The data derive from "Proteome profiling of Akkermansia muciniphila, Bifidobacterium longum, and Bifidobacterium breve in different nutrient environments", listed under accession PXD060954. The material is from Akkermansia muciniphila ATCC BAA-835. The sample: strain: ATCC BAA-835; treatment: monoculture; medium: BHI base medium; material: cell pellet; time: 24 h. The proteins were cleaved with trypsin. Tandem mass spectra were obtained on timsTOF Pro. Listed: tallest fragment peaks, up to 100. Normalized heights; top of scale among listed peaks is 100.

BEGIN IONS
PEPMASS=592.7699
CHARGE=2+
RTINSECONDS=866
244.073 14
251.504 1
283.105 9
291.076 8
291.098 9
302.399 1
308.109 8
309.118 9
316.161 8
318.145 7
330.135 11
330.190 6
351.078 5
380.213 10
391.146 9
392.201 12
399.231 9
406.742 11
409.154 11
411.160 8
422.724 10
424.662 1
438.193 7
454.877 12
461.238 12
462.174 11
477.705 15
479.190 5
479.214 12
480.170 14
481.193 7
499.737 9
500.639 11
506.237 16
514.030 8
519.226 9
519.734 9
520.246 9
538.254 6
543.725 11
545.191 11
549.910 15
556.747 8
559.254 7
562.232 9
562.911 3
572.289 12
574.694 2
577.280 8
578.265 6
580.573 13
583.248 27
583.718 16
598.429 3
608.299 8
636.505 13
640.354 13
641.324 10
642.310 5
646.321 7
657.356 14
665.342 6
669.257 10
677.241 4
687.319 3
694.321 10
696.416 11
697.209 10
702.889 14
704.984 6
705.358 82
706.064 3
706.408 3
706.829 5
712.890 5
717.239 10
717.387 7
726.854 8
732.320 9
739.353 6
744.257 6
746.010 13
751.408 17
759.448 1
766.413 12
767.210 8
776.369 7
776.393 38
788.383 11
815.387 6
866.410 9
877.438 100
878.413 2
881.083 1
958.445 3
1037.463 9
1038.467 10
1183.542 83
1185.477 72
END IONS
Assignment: FC[Carbamidomethyl]TAPFAEGGK
ID confidence: 0.99
Molecular formula: C53H77N13O16S
Calculated monoisotopic mass: 1183.5332 Da
Mass error: -6.7 ppm
Bond coverage: 6 of 10
From protein: Phosphoglycerate kinase (pgk, B2UKW8)
Protein positions: 280-290
Organism: Akkermansia muciniphila
Precursor neutral mass: 1183.525 Da
Cleavage: one end was not made by the enzyme
Order not fixed by the main ion series: A7-K11
Assignments:
mz,ion
308.109,b2
391.146,b3-H2O
409.154,b3
461.238,y5
462.174,b4-H2O
559.254,internal-PFAEGG
608.299,y6
705.358,y7
776.393,y8
877.438,y9
1037.463,y10
1038.467,y10 isotope